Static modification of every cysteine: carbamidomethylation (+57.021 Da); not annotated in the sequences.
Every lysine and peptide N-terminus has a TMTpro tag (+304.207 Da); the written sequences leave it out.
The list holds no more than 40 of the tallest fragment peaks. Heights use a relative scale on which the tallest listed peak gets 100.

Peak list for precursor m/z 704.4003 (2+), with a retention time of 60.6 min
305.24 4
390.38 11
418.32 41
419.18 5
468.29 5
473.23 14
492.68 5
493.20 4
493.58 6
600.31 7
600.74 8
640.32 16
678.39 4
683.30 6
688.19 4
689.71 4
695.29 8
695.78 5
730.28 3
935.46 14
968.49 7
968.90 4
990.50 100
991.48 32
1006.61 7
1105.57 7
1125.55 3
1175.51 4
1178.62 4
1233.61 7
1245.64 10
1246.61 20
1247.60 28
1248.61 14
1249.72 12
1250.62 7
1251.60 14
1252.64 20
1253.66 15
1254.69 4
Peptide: LPYQEAVQR, probability 99%
Calculated monoisotopic mass: 1406.7843 Da
Precursor mass error: +1.3 ppm
Bond coverage: 6 of 8
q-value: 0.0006
Protein match: Alpha-mannosidase 2C1 (MAN2C1, I0FGW0)
Organism: Macaca mulatta
Residues the ladder does not order: P2-Y3, Q4-E5
Peak assignments: 390.38 (a1); 418.32 (b1); 419.18 (b1 M+1); 473.23 (y4); 678.39 (b3); 695.29 (prec-H2O^2); 730.28 (y6); 935.46 (b5); 990.50 (y8); 991.48 (y8 M+1); 1006.61 (b6); 1105.57 (b7); 1233.61 (b8)

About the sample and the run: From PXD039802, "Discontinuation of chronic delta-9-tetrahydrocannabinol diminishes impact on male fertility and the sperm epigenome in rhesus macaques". Sample source (organism): Macaca mulatta. Sample details: run type: fraction series; material: seminal fluid; mixed conditions: pre-THC, moderate THC, heavy THC and post-discontinuation samples plus pooled reference. Cleaved with trypsin. Mass spectrometer: Orbitrap Fusion. Fragment masses are of low resolution, good to about 0.5 m/z.